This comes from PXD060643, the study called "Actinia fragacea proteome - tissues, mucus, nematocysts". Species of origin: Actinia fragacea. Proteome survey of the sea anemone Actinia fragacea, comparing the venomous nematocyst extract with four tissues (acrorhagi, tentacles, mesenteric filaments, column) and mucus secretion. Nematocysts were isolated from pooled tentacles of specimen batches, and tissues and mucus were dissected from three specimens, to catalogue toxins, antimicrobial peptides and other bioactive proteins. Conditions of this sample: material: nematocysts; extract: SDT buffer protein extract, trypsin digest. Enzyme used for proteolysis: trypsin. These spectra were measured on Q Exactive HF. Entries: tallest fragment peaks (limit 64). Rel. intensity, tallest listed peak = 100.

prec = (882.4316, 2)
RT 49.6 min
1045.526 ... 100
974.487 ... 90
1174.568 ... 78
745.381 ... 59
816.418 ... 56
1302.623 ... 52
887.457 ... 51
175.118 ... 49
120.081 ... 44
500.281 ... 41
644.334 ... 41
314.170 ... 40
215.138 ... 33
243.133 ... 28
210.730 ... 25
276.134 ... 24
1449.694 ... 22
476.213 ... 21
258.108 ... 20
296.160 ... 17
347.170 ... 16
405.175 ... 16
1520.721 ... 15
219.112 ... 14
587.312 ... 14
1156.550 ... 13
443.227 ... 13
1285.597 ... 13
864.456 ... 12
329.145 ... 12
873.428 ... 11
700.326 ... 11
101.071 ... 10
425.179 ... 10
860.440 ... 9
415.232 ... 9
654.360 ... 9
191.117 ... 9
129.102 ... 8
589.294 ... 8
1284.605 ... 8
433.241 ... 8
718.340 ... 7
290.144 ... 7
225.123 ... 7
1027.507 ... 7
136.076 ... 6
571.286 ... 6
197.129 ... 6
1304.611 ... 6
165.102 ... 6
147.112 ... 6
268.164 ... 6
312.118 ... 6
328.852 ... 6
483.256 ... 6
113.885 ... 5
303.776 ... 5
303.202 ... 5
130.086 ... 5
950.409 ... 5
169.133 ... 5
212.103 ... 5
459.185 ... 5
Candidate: EIAFQEASAATGSPIDR via the M+1 peak
Estimated confidence: 0.90
Runners-up: none close
Mods: none | Formula: C75H119N21O28 | Intensity explained: 85% | Backbone bonds with an ion: 14 of 16 | Precursor neutral mass: 1762.849 Da (M+1 peak) | Order not fixed by the main ion series: E1-I2, P14-I15
Fragment matches: 175.118 (y1), 290.144 (y2), 500.281 (y4), 587.312 (y5), 644.334 (y6), 745.381 (y7), 816.418 (y8), 887.457 (y9), 974.487 (y10), 1045.526 (y11), 1174.568 (y12), 1302.623 (y13), 1449.694 (y14), 1520.721 (y15), 243.133 (b2), 314.170 (b3), 589.294 (b5), 718.340 (b6), 483.256 (y4-NH3), 1027.507 (y11-H2O), 1156.550 (y12-H2O), 1284.605 (y13-H2O), 1285.597 (y13-NH3), 225.123 (b2-H2O), 296.160 (b3-H2O), 443.227 (b4-H2O), 571.286 (b5-H2O), 700.326 (b6-H2O), 215.138 (a2), 191.117 (int AF-CO), 219.112 (int AF), 258.108 (int QE), 276.134 (int FQ), 329.145 (int QEA), 347.170 (int AFQ), 405.175 (int FQE), 476.213 (int AFQE), 101.071 (immonium Q), 120.081 (immonium F)